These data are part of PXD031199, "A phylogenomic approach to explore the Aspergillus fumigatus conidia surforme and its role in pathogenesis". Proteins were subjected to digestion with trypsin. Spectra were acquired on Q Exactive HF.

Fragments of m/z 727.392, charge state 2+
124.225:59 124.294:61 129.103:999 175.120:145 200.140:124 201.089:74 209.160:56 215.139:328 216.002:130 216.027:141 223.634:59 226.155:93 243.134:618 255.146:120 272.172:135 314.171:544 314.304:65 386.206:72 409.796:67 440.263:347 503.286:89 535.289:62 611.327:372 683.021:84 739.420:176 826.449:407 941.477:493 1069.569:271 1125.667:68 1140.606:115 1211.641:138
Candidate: LEAAKDSKGNPAPR (firm)
Modified residues: none; Chemical formula: C61H104N20O21; Explained intensity: 69%; Backbone bonds with an ion: 10 of 13; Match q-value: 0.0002; Order taken from the database: L1-E2, G9-N10, P11-A12
Fragment matches: 243.134: b2 | 314.171: b3 | 941.477: y9 | 826.449: y8 | 611.327: y6 | 440.263: y4 | 215.139: a2 | 1069.569: y10 | 739.420: y7 | 175.120: y1 | 1211.641: y12 | 272.172: y2 | 200.140: int(AK) | 255.146: y2-NH3 | 1140.606: y11 | 201.089: int(EA) | 535.289: y10^2